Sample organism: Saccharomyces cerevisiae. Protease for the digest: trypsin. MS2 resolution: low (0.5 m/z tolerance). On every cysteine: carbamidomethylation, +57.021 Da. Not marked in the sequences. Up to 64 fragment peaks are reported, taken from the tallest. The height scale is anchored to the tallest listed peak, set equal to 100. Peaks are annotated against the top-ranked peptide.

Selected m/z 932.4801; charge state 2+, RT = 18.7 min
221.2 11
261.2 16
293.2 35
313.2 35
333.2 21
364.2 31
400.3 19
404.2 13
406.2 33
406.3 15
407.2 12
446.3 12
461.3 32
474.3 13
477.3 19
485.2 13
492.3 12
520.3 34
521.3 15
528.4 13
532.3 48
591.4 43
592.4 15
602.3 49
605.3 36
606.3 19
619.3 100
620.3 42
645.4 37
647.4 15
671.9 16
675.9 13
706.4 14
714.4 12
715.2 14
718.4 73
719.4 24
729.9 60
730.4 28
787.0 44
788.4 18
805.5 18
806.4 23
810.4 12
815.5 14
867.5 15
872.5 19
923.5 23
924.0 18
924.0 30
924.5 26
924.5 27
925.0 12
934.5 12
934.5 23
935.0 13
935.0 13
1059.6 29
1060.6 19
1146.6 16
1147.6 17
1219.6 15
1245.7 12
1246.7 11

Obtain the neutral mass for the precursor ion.
Applying (m/z − 1.00728) × 2 yields 1862.946 Da.

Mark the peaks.
293.2: b2, 406.2: b3, 492.3: a4, 520.3: b4, 521.3: b4 M+1, 591.4: a5, 602.3: b5-17, 619.3: b5, 620.3: b5 M+1, 714.4: y6, 718.4: b6, 719.4: b6 M+1, 729.9: y13^2+, 788.4: b7-17, 805.5: b7, 815.5: y7, 923.5: parent-18^2+, 1059.6: y9, 1060.6: y9 M+1, 1146.6: y10, 1219.6: b11-18, 1245.7: y11, 1246.7: y11 M+1

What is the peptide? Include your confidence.
EYLNVVSPFTSHETLK, 0.99

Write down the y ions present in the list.
y6, y7, y9, y10, y11 and y13.